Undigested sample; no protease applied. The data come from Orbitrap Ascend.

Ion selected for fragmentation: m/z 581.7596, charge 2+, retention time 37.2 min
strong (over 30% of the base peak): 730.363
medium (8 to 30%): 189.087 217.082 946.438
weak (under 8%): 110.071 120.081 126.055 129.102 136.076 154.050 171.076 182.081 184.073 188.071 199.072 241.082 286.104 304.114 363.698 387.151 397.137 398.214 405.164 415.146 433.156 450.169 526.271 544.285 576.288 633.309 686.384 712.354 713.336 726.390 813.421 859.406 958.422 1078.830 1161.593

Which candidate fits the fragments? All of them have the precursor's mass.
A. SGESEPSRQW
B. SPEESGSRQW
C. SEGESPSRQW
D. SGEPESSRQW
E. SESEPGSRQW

Candidate E, SESEPGSRQW. Series b and y, matched ions: 2 for A, 3 for B, 4 for C, 2 for D and 9 for E.

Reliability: secure, 99%
Interpreted peaks:
730.363 y6+
946.438 y8+
217.082 b2+
189.087 a2+
286.104 b3-H2O+
415.146 b4-H2O+
304.114 b3+
633.309 y5+
859.406 y7+
199.072 b2-H2O+
713.336 y6-NH3+
433.156 b4+
958.422 b9+
712.354 y6-H2O+
405.164 a4+
576.288 y4+
526.271 int(PGSRQ)
398.214 int(PGSR)